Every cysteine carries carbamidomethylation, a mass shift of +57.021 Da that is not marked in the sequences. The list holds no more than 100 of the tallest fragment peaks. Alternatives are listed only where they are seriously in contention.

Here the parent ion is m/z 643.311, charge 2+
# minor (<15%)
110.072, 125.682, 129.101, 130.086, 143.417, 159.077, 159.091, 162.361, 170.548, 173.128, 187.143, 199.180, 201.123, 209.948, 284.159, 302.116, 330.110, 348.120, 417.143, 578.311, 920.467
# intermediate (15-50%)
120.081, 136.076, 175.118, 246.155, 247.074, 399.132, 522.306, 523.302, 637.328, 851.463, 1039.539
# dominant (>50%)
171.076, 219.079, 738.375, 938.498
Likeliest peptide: DMTSLTDYIAR [very strong]
Elemental formula: C54H88N14O20S
Theoretical neutral mass: 1284.6020 Da
Cleavages seen: 8 of 10
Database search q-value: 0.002
Observed mass: 1284.607 Da
Specificity: one end was not made by the enzyme
Marked peaks: 136.076 -> imm Y; 173.128 -> SL-CO internal; 175.118 -> y1; 201.123 -> SL internal; 219.079 -> a2; 246.155 -> y2; 247.074 -> b2; 330.110 -> b3-H2O; 348.120 -> b3; 417.143 -> b4-H2O; 522.306 -> y4; 637.328 -> y5; 738.375 -> y6; 851.463 -> y7; 938.498 -> y8; 1039.539 -> y9

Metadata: Enzyme used for proteolysis: trypsin. Acquisition: HCD on Q Exactive.